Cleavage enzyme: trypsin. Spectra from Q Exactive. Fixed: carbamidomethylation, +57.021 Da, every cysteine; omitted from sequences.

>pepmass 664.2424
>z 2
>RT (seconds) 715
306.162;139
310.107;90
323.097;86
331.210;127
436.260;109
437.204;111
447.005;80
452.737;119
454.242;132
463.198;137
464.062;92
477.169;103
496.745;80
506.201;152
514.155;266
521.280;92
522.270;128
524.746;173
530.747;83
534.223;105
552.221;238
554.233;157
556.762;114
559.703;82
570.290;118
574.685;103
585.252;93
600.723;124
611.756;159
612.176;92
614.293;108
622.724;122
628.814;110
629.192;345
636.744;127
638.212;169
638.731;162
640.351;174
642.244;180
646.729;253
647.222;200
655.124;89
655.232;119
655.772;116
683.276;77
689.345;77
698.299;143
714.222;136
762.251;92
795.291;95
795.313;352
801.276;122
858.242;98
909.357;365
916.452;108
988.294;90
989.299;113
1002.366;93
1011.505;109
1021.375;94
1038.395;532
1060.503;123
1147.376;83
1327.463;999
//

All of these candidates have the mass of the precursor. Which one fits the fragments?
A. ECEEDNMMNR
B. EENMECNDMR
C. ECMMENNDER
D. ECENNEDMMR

The answer is D, ECENNEDMMR. The b and y ion matches total 2 for A, 1 for B, 1 for C and 6 for D.

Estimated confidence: 99%
Peak labels:
ion	m/z
y2	306.16
y3	437.20
y4	552.22
y6	795.31
y7	909.36
y8	1038.40
y4-18	534.22
y8-17	1021.38
b5-18	629.19
prec-18^2	655.23